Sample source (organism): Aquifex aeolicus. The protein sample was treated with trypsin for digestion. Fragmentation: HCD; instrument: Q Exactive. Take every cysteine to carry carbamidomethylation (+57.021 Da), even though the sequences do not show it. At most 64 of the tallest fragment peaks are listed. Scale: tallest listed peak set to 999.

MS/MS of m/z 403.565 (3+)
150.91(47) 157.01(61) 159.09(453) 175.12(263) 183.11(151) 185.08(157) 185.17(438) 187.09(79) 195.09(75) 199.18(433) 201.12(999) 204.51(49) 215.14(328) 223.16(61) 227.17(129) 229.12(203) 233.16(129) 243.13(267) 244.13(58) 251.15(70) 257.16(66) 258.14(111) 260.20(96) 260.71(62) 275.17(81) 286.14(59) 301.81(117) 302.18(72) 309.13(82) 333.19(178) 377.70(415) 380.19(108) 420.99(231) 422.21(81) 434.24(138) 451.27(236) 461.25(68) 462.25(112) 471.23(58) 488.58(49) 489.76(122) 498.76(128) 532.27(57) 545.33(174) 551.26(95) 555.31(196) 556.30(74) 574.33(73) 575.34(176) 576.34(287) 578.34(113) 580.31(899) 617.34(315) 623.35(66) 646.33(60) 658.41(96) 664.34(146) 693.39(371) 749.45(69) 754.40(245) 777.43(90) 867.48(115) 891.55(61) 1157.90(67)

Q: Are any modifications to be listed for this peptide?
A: The answer is no.

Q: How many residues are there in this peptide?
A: Length: 10 residues.

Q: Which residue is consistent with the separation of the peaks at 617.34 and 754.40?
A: The interval measures 137.06 and matches histidine (H), residue mass 137.06.

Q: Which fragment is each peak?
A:
- 333.19: y(2)
- 617.34: y(5)
- 754.40: y(6)
- 377.70: y(6)^2
- 867.48: y(7)
- 434.24: y(7)^2
- 498.76: y(8)^2
- 555.31: y(9)^2
- 489.76: y(8)-18^2
- 574.33: b(5)-18
- 185.17: a(2)
- 309.13: int(HGN)
- 380.19: int(ELH)
- 422.21: int(LHGN)
- 471.23: int(GNIW)
- 159.09: imm. W

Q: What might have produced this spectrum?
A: VIELHGNIWK, very high, 99%